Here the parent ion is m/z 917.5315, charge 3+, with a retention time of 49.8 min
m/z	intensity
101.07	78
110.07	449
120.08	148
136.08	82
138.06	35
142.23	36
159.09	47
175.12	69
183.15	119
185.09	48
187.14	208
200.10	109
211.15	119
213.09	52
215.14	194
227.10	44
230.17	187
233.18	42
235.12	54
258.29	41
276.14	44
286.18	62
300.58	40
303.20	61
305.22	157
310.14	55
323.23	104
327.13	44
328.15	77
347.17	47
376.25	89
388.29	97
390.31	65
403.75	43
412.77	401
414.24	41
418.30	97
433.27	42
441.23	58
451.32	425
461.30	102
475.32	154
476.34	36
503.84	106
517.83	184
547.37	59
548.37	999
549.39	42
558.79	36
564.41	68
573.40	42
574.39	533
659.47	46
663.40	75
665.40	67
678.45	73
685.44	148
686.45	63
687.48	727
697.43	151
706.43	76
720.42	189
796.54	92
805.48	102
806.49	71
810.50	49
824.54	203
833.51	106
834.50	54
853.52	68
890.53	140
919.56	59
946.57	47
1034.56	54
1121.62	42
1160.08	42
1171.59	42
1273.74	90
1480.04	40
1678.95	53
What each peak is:
  451.32 y1 +K(tmtpro)
  564.41 y2 +I
  678.45 y3 +N
  890.53 y5 +PD
  1121.62 y8 +SGS
  376.25 b1 +(tmtpro)-A
  475.32 b2 +V
  574.39 b3 +V
  687.48 b4 +L
  824.54 b5 +H
  412.77 b5^2
  461.30 b6^2 +P
  697.43 b10-18^2
  806.49 b12-18^2
  796.54 a5
  183.15 int. PL-28
  185.09 int. SP
  211.15 int. PL
  213.09 int. PD
  235.12 int. HP
  327.13 int. PDN
  110.07 immonium H
  120.08 immonium F
  136.08 immonium Y
  305.22 tag ion
Sequences that fit:
1. (tmtpro)-AVVLHPLLYTFASGSPDNIK(tmtpro): secure
Modifications: a TMTpro tag on the N-terminus and a TMTpro tag on K20
Elemental formula: C116[13C]14H206N26[15N]4O34
Calculated monoisotopic mass: 2749.5664 Da
Bonds covered: 11 of 19
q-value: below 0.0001
Source protein: Pleiotropic regulator 1 (Plrg1, Q922V4)
Residues: 376-395
Species: Mus musculus
Precursor neutral mass: 2749.573 Da
Order not fixed by the main ion series: L7-A12, S13-S15, P16-D17

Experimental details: The specimen is from Mus musculus. Proteins were digested with trypsin. Which instrument? Orbitrap Fusion Lumos.